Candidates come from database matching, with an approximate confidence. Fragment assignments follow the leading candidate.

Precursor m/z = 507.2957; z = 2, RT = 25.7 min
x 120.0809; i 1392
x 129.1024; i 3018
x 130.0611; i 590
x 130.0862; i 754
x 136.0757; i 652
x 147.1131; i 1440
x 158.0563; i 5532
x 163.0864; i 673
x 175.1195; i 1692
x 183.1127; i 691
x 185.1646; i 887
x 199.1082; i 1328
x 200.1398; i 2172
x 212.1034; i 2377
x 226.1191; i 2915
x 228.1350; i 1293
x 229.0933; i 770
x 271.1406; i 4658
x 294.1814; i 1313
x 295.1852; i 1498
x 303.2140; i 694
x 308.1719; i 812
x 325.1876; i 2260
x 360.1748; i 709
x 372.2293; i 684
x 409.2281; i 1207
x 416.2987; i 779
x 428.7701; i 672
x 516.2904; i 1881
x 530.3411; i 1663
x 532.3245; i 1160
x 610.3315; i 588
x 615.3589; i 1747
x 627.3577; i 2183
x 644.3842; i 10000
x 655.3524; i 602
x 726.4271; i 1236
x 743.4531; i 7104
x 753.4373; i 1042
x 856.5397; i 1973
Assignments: 147.1131 [y1 +K], 303.2140 [y2 +R], 416.2987 [y3 +L], 530.3411 [y4 +N], 644.3842 [y5 +N], 743.4531 [y6 +V], 372.2293 [y6++], 856.5397 [y7 +L], 428.7701 [y7++], 158.0563 [b1 +[+43.0058]-N], 271.1406 [b2 +L], 129.1024 [y1-H2O], 130.0862 [y1-NH3], 627.3577 [y5-NH3], 726.4271 [y6-NH3], 130.0611 [a1], 200.1398 [int(NL-CO)], 228.1350 [int(NL)], 229.0933 [int(NN)]
Candidates: {"[+43.0058]-NLVNNLRK": "very high, 99%"}
Mods: carbamylation on the N-terminus | Molecular formula: C42H76N16O13 | Error: -0.9 ppm | Matched intensity: 63% | Cleavages seen: 7 of 7 | Organism: Homo sapiens | Measured neutral mass: 1012.577 Da

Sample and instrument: This sample is of Homo sapiens origin. Sample details: clinical group: histologically normal; time: adult; material: natural killer cells; extract: basic reversed-phase peptide fractionation; method: basic reversed-phase fractionation, LTQ Orbitrap Elite; fraction: 14. Digestion of the proteins employed trypsin. The fragmentation method was HCD.